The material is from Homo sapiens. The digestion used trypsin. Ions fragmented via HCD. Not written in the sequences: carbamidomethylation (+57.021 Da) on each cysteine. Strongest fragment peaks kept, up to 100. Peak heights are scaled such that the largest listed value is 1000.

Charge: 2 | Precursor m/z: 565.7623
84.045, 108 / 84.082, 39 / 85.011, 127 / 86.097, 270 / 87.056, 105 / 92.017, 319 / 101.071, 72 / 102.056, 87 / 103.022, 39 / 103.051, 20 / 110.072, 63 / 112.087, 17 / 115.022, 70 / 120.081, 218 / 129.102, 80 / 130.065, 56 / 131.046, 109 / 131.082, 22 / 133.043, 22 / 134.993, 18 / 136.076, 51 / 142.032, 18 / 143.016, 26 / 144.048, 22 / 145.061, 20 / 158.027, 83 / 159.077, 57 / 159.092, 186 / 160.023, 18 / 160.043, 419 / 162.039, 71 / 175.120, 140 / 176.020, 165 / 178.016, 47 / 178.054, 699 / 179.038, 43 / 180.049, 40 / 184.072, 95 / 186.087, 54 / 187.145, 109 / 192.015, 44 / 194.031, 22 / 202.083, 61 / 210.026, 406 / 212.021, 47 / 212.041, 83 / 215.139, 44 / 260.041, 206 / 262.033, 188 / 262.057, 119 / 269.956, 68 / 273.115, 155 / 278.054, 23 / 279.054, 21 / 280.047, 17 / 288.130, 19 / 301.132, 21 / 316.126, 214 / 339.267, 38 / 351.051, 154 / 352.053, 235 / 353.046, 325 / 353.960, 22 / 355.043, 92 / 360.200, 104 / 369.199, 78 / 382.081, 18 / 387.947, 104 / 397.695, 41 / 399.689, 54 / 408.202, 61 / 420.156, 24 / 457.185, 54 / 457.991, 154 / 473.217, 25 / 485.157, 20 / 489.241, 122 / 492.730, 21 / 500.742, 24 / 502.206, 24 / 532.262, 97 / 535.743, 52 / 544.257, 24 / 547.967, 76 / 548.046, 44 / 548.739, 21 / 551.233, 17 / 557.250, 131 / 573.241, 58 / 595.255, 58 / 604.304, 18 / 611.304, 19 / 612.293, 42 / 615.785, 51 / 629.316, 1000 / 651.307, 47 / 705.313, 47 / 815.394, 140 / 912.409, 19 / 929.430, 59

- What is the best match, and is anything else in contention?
  1) (+43.01)-SANWPYGHR (90%)

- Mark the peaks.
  [(87.056, "immonium N"), (103.051, "a(1)"), (110.072, "immonium H"), (112.087, "immonium R-17"), (131.046, "b(1)"), (136.076, "immonium Y"), (159.092, "immonium W"), (175.120, "y(1)"), (184.072, "b(2)-18"), (202.083, "b(2)"), (288.130, "a(3)"), (316.126, "b(3)"), (369.199, "y(3)"), (399.689, "y(6)-17^2"), (408.202, "y(6)^2"), (500.742, "y(8)^2"), (502.206, "b(4)"), (532.262, "y(4)"), (557.250, "prec-17^2"), (612.293, "y(5)-17"), (629.316, "y(5)"), (815.394, "y(6)"), (912.409, "y(7)-17"), (929.430, "y(7)")]

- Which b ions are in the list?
  b1, b2, b3 and b4.

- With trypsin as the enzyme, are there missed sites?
  Missed cleavages: none.